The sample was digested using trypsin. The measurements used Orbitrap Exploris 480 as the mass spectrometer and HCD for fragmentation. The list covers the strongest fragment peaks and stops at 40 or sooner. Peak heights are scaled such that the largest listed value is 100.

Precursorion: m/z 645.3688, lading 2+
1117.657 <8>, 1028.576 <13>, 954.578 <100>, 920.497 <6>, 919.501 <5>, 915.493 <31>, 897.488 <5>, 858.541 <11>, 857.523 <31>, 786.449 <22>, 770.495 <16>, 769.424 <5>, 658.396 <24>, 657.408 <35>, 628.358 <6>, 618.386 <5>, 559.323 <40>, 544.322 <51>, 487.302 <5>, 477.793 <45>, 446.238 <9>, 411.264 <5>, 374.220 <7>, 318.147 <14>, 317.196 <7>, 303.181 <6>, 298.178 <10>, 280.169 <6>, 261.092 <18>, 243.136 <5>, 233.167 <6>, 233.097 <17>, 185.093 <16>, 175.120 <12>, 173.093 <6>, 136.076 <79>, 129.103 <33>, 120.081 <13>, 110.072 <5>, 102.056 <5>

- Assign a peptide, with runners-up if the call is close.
  ATYPSLLGLAGAR, 0.99

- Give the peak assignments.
  imm(Y) = 136.076, b2 = 173.093, y1 = 175.120, internal PS = 185.093, internal PSL-H2O = 280.169, internal PSL = 298.178, y3 = 303.181, b3-H2O = 318.147, y4 = 374.220, internal PSLL = 411.264, y10^2 = 477.793, y5 = 487.302, y6 = 544.322, y11^2 = 559.323, y7 = 657.408, y8 = 770.495, y9 = 857.523, y10 = 954.578, y11 = 1117.657
Probable second peptide in the scan: EMIEQVLEAAR, 2+, precursor 644.84. Ions: b2 = 261.092, y3 = 317.196, y4 = 446.238, y6 = 658.396, y7 = 786.449, y8 = 915.493, y9 = 1028.576